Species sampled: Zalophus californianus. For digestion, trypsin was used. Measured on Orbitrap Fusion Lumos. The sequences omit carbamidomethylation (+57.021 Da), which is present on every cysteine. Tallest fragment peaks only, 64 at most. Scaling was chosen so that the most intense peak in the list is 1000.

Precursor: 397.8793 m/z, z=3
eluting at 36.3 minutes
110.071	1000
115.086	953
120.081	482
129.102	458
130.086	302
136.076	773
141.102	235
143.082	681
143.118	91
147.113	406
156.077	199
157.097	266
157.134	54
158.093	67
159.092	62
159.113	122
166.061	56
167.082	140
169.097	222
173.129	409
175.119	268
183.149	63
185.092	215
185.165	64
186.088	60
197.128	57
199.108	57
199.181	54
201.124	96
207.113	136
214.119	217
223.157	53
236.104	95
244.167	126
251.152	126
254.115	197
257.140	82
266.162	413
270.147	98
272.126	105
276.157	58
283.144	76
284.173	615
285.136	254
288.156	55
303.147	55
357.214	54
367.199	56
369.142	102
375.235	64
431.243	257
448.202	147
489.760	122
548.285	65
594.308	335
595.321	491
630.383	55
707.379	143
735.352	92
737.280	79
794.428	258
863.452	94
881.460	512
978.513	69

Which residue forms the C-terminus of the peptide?
Lysine, K.

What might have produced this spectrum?
AAAPSSIYFHK - 99%

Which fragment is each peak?
147.113: y_1 +K
284.173: y_2 +H
431.243: y_3 +F
594.308: y_4 +Y
707.379: y_5 +I
794.428: y_6 +S
881.460: y_7 +S
978.513: y_8 +P
489.760: y_8++
143.082: b_2 +AA
214.119: b_3 +A
129.102: y_1-H2O
130.086: y_1-NH3
266.162: y_2-H2O
863.452: y_7-H2O
115.086: a_2
141.102: internal-AP-CO
157.097: internal-PS-CO
167.082: internal-PS-H2O
169.097: internal-AP
173.129: internal-SI-CO
185.092: internal-PS
201.124: internal-SI
254.115: internal-PSS-H2O
257.140: internal-FH-CO
270.147: internal-SSI-H2O
272.126: internal-PSS
285.136: internal-FH
288.156: internal-SSI
448.202: internal-YFH
110.071: imm. H
120.081: imm. F
136.076: imm. Y

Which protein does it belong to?
G-protein coupled receptor 37-like 1 (GPR37L1, A0A6J2EBT0), residues 453 to 463.